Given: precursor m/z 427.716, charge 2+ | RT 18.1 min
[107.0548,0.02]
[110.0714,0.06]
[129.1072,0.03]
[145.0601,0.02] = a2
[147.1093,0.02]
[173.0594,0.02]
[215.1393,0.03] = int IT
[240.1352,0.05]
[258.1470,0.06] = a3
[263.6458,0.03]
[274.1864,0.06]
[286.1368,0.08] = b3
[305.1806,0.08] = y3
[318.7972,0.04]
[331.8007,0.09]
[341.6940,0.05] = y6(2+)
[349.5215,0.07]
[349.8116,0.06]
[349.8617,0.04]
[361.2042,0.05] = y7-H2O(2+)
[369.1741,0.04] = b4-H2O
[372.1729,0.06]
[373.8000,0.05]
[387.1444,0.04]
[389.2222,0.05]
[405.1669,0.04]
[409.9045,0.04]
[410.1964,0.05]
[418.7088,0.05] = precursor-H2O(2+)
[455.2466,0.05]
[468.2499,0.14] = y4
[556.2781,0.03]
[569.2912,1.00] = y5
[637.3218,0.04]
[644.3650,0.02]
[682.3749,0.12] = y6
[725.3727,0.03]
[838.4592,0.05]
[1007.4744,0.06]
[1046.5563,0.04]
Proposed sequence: DGITYSAK (confidence 99%)
Matched intensity: 59%
Cleavages seen: 4 of 7
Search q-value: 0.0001
From protein: Desiccation protectant protein like (CEY00_Acc19830, A0A2R6Q7V9)
Location: 37-44
Residues whose order the peaks leave open: D1-G2, S6-K8

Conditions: Sample source (organism): Actinidia chinensis. Recorded for this sample: material: extracellular vesicles from pollen; treatment: germinated pollen; medium: germination medium (10% sucrose, boric acid, calcium nitrate). Protein digestion was performed with trypsin. Instrument of acquisition: TripleTOF 6600.